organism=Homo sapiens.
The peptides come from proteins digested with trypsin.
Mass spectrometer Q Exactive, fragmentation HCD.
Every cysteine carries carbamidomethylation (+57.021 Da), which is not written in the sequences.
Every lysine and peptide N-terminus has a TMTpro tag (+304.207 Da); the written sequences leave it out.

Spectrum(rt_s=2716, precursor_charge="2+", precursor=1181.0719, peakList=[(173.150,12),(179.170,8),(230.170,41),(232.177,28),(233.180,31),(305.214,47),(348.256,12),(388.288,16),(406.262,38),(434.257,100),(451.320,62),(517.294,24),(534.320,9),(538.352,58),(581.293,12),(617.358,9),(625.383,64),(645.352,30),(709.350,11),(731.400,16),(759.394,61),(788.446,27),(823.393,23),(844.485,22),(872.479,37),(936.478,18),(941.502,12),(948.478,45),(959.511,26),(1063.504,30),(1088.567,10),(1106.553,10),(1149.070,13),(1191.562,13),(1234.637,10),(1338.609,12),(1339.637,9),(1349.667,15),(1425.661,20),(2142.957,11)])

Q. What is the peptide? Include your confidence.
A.
1. EM[+15.9949]QNLSFQDCYSSK (confidence 99%)

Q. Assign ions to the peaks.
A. 305.21 cleaved tag, 406.26 a1+, 434.26 b1+, 451.32 y1+, 517.29 b2-CH4SO+, 538.35 y2+, 581.29 b2+, 625.38 y3+, 645.35 b3-CH4SO+, 709.35 b3+, 759.39 b4-CH4SO+, 788.45 y4+, 823.39 b4+, 872.48 b5-CH4SO+, 936.48 b5+, 948.48 y5+, 959.51 b6-CH4SO+, 1063.50 y6+, 1149.07 parent-CH4SO++, 1191.56 y7+, 1234.64 b8-CH4SO+, 1349.67 b9-CH4SO+, 1425.66 y9+

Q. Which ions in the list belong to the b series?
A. b1, b2, b3, b4 and b5.